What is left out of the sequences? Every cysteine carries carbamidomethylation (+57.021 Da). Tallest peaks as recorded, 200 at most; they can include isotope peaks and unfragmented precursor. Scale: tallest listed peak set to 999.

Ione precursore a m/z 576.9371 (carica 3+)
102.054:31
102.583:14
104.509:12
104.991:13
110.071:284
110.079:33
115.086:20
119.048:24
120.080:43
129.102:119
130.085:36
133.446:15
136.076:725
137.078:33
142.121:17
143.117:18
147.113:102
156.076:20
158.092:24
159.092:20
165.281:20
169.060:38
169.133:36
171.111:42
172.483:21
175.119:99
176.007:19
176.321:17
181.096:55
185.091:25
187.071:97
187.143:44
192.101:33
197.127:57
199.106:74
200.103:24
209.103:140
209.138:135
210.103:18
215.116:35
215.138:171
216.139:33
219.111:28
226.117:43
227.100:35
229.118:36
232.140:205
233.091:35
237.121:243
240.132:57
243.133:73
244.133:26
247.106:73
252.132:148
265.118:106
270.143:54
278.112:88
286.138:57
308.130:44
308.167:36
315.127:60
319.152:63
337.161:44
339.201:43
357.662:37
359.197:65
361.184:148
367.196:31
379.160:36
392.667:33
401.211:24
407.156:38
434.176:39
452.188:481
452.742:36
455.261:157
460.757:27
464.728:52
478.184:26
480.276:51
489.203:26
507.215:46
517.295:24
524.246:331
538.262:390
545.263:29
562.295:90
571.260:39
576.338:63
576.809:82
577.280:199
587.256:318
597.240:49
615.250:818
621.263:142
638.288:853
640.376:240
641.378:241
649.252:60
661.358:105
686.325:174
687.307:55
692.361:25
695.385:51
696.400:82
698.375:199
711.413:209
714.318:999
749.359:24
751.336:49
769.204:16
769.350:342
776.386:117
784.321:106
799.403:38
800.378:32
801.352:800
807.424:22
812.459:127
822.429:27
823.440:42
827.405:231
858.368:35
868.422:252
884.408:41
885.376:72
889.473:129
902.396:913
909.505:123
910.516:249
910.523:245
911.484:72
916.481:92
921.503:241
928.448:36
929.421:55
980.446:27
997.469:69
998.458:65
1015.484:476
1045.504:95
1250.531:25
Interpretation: HAQDYVLTYNYEGR
Match confidence: 99%
Competing matches: none close
Theoretical neutral mass: 1727.7903 Da
Cleavages seen: 12 of 13
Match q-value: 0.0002
Measured neutral mass: 1727.789 Da
Residues whose order the peaks leave open: H1-A2
Identified fragments:
- 102.05: immonium E
- 110.07: immonium H
- 136.08: immonium Y
- 137.08: immonium Y+i
- 158.09: y1-NH3
- 169.06: EG-H2O internal
- 175.12: y1
- 181.10: y3(2+)
- 187.07: EG internal
- 187.14: LT-CO internal
- 197.13: LT-H2O internal
- 200.10: AQ internal
- 209.10: b2
- 215.12: y2-NH3
- 215.14: LT internal
- 216.14: LT internal+i
- 232.14: y2
- 237.12: TY-CO internal
- 247.11: TY-H2O internal
- 265.12: TY internal
- 278.11: YN internal
- 308.13: b5(2+)
- 315.13: AQD internal
- 319.15: b3-H2O
- 337.16: b3
- 357.66: b6(2+)
- 361.18: y3
- 379.16: TYN internal
- 392.67: y6-NH3(2+)
- 407.16: QDY internal
- 434.18: b4-H2O
- 452.19: b4
- 464.73: b8(2+)
- 507.22: y4-NH3
- 524.25: y4
- 571.26: precursor-NH3(3+)
- 587.26: a5
- 597.24: b5-H2O
- 615.25: b5
- 621.26: y5-NH3
- 638.29: y5
- 686.33: a6
- 714.32: b6
- 784.32: y6-NH3
- 799.40: a7
- 801.35: y6
- 827.41: b7
- 885.38: y7-NH3
- 902.40: y7
- 928.45: b8
- 997.47: y8-H2O
- 998.46: y8-NH3
- 1015.48: y8

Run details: Cleaved with trypsin. Spectrometer: Orbitrap Fusion Lumos.